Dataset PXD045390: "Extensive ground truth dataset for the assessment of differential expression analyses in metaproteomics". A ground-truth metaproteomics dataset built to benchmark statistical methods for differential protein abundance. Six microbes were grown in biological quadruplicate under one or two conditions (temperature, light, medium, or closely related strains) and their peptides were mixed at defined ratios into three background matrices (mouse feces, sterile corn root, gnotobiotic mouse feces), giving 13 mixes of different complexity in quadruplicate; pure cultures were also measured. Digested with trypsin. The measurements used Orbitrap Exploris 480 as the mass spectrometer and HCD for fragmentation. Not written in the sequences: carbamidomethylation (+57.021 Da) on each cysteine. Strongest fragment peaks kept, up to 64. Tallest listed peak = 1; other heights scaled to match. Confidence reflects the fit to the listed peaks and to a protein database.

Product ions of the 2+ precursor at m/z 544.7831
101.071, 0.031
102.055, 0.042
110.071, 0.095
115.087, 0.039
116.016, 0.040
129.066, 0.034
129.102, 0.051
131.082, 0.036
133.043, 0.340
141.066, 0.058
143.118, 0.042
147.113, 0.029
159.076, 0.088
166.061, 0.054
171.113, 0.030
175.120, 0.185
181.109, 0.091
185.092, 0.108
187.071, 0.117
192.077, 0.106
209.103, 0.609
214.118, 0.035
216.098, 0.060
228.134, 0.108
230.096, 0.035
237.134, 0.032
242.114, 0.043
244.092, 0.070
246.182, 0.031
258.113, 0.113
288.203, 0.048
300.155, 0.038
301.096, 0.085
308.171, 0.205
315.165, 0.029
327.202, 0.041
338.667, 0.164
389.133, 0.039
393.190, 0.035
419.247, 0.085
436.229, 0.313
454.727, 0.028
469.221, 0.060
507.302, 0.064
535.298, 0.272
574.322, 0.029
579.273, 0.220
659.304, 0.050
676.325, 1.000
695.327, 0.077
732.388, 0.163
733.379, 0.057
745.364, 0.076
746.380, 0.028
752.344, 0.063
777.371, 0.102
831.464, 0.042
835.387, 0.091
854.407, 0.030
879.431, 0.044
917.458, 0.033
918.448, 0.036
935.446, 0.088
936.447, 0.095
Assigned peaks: [(175.120, "y1 +R"), (419.247, "y3 +PF"), (579.273, "y4 +C"), (676.325, "y5 +P"), (338.667, "y5 2+"), (918.448, "y7 +EL"), (171.113, "b2 +GL"), (300.155, "b3 +E"), (659.304, "y5-NH3"), (143.118, "a2"), (102.055, "Imm-E"), (133.043, "Imm-C(cam)")]
Best match: GLELPCPFR
Certainty: 80%